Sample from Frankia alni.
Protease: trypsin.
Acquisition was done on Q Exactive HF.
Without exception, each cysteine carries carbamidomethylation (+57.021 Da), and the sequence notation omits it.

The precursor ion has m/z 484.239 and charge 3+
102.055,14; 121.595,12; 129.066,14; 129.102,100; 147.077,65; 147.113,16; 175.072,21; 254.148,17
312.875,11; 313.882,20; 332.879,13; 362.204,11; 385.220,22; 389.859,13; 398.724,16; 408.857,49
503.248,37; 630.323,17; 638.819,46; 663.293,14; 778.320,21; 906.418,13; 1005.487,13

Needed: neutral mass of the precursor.
1449.695 Da = 3 × (m/z − 1.00728).

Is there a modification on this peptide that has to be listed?
No, nothing to report.

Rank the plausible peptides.
- SSGTIVKDEGDGGTK - 99%

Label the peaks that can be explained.
102.055: E immonium
129.102: y1-H2O
147.077: a2
147.113: y1
175.072: b2
362.204: y4
503.248: y10++
638.819: y13++
663.293: y7
778.320: y8
906.418: y9
1005.487: y10

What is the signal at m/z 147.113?
Identity of m/z 147.113: y1 - the last residue (K), charge 1+.

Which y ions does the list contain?
y1, y4, y7, y8, y9, y10 and y13.

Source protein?
Electron transfer flavoprotein subunit beta (fixA, Q0RDG6), residues 236 to 250.